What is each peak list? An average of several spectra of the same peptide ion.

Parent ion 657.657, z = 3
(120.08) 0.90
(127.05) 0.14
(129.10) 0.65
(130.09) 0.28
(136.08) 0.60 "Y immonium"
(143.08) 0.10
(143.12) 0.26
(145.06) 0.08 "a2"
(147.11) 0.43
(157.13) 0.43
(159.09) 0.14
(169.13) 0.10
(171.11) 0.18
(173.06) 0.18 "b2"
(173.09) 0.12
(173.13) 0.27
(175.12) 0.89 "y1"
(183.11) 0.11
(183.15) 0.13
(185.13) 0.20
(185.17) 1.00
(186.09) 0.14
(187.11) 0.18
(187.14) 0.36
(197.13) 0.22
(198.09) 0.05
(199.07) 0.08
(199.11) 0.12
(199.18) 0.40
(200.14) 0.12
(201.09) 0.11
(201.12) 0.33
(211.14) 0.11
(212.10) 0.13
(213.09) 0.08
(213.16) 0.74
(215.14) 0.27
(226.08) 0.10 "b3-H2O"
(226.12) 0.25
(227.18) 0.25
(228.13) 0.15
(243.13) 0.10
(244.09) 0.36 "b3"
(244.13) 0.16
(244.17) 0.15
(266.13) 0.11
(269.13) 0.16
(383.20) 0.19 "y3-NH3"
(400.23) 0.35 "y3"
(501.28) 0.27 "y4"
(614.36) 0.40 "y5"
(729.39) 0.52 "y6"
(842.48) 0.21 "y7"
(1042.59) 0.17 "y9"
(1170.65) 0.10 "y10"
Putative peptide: GDAAEGYHQSLIDITPQR - 99%
PTMs: none
Elemental formula: C84H131N25O30
Monoisotopic mass: 1969.9494 Da
Matched intensity: 30%
Source protein: Lipopolysaccharide heptosyltransferase 2 (waaF, P37692)
Protein's organism: Escherichia coli

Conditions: Sample source (organism): Escherichia coli. Fragmentation technique: HCD.